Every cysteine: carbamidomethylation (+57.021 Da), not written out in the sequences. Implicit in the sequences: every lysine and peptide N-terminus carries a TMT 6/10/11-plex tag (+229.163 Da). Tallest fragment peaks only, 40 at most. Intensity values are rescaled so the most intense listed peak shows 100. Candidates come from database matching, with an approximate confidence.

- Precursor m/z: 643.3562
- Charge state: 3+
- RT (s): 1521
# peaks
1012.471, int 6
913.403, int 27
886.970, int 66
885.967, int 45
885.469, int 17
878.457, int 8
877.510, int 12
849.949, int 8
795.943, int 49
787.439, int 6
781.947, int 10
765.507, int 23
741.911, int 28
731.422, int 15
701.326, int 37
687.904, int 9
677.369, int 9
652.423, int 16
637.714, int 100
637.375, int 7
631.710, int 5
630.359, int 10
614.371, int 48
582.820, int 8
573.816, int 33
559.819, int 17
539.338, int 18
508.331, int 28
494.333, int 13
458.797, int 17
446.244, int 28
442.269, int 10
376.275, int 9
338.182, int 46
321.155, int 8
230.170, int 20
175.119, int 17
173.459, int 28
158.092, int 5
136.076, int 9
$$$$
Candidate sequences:
1. TDIKVPDFSEYR (0.99)
Monoisotopic mass: 1927.0457 Da; Matched intensity: 45%; Bond coverage: 8 of 11; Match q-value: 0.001; Neutral mass: 1927.047 Da; Specificity: one end was not made by the enzyme; Order not fixed by the main ion series: T1-D2, I3-K4, P6-D7
Fragment assignments: immonium Y = 136.076 | y1-NH3 = 158.092 | y1 = 175.119 | intact tag = 230.170 | y2-NH3 = 321.155 | y2 = 338.182 | b2 = 446.244 | b4(2+) = 458.797 | b5(2+) = 508.331 | b7(2+) = 614.371 | b8(2+) = 687.904 | y5 = 701.326 | b9(2+) = 731.422 | y10(2+) = 741.911 | b10(2+) = 795.943 | y7 = 913.403 | y8 = 1012.471

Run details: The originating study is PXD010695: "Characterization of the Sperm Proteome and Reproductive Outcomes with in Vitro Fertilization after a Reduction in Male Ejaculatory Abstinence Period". Sample origin: Homo sapiens. The sample: material: sperm from semen; clinical group: normal. Digestion enzyme: trypsin. MS instrument: Orbitrap Fusion | fragmentation: HCD.